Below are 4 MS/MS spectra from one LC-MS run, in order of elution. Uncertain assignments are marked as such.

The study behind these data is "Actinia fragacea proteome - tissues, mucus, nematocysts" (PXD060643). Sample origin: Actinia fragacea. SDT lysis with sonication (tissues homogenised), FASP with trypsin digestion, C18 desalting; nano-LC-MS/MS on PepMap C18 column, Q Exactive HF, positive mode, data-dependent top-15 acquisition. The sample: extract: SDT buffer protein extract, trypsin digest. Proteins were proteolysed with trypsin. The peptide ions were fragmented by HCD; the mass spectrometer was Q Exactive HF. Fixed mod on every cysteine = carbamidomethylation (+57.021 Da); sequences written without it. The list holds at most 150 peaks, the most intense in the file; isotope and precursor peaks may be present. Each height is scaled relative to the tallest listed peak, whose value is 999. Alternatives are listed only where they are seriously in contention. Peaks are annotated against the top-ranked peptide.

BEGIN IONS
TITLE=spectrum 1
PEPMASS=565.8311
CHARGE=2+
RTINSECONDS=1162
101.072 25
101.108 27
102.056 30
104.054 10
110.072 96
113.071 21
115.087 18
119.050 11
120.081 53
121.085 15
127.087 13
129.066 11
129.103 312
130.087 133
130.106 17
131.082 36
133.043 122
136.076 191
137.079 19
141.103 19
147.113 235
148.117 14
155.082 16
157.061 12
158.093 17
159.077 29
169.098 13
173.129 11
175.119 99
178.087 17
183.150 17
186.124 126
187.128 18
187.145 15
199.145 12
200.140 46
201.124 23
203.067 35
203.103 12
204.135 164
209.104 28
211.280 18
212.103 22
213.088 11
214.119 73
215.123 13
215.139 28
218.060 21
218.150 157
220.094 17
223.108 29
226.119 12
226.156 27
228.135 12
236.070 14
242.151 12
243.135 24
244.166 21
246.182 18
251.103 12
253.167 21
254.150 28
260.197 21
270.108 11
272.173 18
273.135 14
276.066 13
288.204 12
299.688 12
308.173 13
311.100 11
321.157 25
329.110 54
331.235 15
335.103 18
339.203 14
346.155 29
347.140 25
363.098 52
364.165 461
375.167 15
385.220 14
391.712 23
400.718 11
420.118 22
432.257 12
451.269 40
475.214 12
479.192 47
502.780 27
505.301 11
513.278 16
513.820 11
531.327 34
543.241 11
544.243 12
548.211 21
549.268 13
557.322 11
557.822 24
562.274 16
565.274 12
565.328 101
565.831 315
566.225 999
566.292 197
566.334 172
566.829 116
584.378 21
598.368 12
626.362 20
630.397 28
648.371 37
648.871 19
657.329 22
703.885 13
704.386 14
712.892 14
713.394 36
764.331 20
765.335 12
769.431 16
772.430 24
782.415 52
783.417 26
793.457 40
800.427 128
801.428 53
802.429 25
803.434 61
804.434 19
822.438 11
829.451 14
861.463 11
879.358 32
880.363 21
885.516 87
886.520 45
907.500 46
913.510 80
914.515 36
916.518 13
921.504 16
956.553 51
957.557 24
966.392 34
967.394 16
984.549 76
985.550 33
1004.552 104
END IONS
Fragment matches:
- immonium Q, 101.072
- immonium K, 101.108
- y1-H2O, 129.103
- y1-NH3, 130.087
- y1-H2O 13C, 130.106
- y1, 147.113
- y1 13C, 148.117
- y2-H2O, 200.140
- y2-NH3, 201.124
- y2, 218.150
- b2-NH3, 253.167
- y3, 331.235
- b3, 385.220
- b7-H2O 2+, 391.712
- b7 2+, 400.718
- y5, 505.301
- b4, 513.278
- precursor-NH3 2+, 557.322
- precursor 2+, 565.831
- precursor 2+ 13C, 566.334
- a5, 598.368
- b5, 626.362
- b6, 713.394
- a7, 772.430
- b7-H2O, 782.415
- b7-H2O 13C, 783.417
- b7, 800.427
- b7 13C, 801.428
- b7 13C2, 802.429
- y8, 861.463
- a8, 885.516
- a8 13C, 886.520
- b8, 913.510
- b8 13C, 914.515
- a9, 956.553
- a9 13C, 957.557
- b9, 984.549
- b9 13C, 985.550
Peptide: IRDQLSSIAK
Probability: 95%
Could also be: none
Mods: none; Calculated mass: 1129.6455 Da; Error: +1.9 ppm; Explained intensity: 33%; Bonds covered: 8 of 9
Probably mixed in: KPNYVVIGSR [z=2] - y1 175.119, b2 226.156, y4 432.257, y5 531.327, y6 630.397, y7 793.457, y8 907.500, y9 1004.552

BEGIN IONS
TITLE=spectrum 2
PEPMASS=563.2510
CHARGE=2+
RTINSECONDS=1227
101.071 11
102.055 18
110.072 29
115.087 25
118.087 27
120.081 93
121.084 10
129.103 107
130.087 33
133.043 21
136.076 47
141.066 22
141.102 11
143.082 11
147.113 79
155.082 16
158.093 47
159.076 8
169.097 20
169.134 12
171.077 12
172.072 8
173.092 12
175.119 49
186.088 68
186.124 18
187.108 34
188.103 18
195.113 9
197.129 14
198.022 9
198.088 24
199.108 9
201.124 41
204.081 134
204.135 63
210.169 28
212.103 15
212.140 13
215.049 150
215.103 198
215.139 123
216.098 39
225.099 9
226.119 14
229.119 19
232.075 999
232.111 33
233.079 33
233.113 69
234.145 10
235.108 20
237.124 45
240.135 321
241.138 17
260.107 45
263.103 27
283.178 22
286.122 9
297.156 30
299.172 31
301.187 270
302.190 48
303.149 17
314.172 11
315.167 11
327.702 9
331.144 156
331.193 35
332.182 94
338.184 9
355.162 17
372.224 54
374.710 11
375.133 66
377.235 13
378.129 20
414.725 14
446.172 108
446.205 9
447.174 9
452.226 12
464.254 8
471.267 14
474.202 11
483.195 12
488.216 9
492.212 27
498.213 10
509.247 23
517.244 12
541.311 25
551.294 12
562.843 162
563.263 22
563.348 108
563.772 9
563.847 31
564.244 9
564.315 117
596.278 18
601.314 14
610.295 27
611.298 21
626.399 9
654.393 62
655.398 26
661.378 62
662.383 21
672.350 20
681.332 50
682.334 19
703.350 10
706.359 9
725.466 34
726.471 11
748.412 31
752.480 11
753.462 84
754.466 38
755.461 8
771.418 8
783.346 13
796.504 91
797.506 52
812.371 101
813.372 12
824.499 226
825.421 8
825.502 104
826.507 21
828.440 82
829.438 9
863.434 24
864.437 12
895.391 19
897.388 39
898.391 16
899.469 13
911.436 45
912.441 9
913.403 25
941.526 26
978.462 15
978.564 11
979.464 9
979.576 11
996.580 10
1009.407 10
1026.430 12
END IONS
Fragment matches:
- immonium E, 102.055
- immonium C(cam), 133.043
- immonium Y, 136.076
- y1-NH3, 158.093
- y1, 175.119
- a2, 201.124
- b2, 229.119
- a3, 315.167
- y2, 338.184
- y3, 498.213
- y6, 783.346
- y7, 897.388
- y7 13C, 898.391
- y8-NH3, 1009.407
- y8, 1026.430
Peptide: VENGDLCYR
Probability: 25%
Could also be: other (75%)
Probably mixed in: RIAEAIVAPGK [z=2] - y1 147.113, y2 204.135, y3 301.187, y4 372.224, b5 541.311, b6 654.393, b7 753.462, b8 824.499

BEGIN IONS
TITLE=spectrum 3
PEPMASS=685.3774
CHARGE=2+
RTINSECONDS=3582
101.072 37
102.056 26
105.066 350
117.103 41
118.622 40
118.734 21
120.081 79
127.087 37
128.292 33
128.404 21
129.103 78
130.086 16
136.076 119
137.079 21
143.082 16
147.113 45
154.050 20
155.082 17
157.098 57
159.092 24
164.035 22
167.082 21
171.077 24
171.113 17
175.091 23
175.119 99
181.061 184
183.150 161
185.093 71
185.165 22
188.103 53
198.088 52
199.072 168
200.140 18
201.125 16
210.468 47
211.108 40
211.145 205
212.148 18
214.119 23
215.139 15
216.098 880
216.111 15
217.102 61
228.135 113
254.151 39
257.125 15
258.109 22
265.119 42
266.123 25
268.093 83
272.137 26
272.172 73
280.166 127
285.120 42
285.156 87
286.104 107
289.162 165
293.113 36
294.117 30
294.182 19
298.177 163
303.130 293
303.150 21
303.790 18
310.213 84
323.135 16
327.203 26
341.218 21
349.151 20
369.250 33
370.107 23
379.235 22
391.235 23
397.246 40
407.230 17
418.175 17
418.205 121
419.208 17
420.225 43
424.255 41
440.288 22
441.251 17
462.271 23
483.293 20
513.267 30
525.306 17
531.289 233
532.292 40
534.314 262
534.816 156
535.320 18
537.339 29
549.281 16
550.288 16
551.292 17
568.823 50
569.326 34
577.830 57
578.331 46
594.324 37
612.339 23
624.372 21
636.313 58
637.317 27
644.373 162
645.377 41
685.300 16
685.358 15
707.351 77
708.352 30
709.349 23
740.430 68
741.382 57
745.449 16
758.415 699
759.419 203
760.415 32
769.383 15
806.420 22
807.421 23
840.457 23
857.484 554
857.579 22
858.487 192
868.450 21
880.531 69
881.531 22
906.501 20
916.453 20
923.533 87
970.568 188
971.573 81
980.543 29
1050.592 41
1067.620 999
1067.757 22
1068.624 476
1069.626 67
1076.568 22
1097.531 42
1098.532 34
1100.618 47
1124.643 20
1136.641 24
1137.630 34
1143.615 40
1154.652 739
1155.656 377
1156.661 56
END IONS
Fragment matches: no assignments
Peptide: not identified

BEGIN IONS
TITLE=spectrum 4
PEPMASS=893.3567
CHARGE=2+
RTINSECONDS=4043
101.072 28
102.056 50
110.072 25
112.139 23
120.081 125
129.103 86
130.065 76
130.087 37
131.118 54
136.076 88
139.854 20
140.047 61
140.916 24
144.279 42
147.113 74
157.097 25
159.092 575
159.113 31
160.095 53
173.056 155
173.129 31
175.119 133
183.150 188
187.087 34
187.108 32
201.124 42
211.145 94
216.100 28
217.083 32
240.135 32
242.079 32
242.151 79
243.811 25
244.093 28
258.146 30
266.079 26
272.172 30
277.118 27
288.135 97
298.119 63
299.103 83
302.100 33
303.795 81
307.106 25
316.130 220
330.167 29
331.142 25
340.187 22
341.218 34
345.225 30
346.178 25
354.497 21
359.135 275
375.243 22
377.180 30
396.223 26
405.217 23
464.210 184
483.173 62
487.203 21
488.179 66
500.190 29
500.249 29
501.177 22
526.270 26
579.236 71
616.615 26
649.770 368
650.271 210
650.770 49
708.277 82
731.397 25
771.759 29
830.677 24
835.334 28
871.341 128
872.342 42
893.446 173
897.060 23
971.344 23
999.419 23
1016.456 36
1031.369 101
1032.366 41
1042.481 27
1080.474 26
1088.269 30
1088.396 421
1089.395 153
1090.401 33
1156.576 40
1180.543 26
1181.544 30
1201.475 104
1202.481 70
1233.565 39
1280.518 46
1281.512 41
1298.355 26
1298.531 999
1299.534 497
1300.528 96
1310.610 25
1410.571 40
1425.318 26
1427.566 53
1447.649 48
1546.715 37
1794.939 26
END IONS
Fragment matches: no assignments
Peptide: no peptide assigned